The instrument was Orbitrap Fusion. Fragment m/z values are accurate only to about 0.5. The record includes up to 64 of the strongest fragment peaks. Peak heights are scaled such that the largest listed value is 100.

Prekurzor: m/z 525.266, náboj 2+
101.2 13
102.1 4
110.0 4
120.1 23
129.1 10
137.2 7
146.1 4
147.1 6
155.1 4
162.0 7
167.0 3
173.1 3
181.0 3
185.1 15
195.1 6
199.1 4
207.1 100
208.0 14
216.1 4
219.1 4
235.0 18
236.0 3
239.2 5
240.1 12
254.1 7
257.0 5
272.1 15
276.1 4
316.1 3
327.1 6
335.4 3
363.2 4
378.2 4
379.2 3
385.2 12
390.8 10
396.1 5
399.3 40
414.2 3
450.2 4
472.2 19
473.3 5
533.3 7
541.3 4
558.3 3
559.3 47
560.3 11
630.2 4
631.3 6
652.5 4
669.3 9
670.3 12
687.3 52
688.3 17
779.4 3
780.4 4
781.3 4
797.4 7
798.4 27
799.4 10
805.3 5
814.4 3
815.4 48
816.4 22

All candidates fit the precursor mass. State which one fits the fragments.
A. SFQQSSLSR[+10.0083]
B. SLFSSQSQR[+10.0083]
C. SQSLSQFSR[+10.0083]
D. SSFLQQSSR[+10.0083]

Choose A, SFQQSSLSR[+10.0083].

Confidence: 0.99
Fragment ions: 120.1 imm. F, 167.0 y1-H2O, 185.1 y1, 207.1 a2, 235.0 b2, 254.1 y2-H2O, 272.1 y2, 363.2 b3, 385.2 y3, 399.3 y7-H2O^2, 472.2 y4, 473.3 y4 13C, 541.3 y5-H2O, 559.3 y5, 560.3 y5 13C, 669.3 y6-H2O, 670.3 y6-NH3, 687.3 y6, 688.3 y6 13C, 797.4 y7-H2O, 798.4 y7-NH3, 799.4 y7-NH3 13C, 815.4 y7, 816.4 y7 13C